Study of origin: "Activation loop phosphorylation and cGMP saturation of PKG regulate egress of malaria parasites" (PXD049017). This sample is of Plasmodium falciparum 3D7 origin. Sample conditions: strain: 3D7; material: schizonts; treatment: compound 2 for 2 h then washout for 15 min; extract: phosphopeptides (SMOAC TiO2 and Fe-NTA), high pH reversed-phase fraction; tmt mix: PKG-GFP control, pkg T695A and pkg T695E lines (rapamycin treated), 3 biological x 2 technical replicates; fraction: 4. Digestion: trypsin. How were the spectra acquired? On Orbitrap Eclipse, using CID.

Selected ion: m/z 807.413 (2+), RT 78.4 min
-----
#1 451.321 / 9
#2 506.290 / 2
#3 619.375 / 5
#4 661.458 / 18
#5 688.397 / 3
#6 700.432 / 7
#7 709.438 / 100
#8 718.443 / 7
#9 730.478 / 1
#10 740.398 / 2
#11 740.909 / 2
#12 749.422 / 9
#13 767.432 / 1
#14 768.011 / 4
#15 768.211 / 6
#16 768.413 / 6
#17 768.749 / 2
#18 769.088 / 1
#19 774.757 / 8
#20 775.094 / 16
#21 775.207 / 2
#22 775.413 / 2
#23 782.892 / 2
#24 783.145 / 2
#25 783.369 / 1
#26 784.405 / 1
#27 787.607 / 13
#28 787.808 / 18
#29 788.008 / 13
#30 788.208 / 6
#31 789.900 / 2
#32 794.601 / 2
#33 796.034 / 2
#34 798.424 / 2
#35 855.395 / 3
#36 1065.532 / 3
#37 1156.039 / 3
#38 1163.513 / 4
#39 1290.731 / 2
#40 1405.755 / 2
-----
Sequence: (+304.21)-SNLS(+79.97)S(+79.97)PIK(+304.21) [99%]
Monoisotopic mass: 1612.8124 Da; Matched intensity: 16%; Cleavages seen: 4 of 7; From protein: Clathrin light chain (PF3D7_1435500, Q8ILA9); Protein positions: 117-124; Species: Plasmodium falciparum; Order not shown by the fragments: S1-N2, P6-I7
Peak labels: 451.321 = y1, 661.458 = y3, 506.290 = b2, 619.375 = b3, 1163.513 = b7, 730.478 = y4-H3PO4, 688.397 = b4-H3PO4, 855.395 = b5-H3PO4, 1065.532 = b7-H3PO4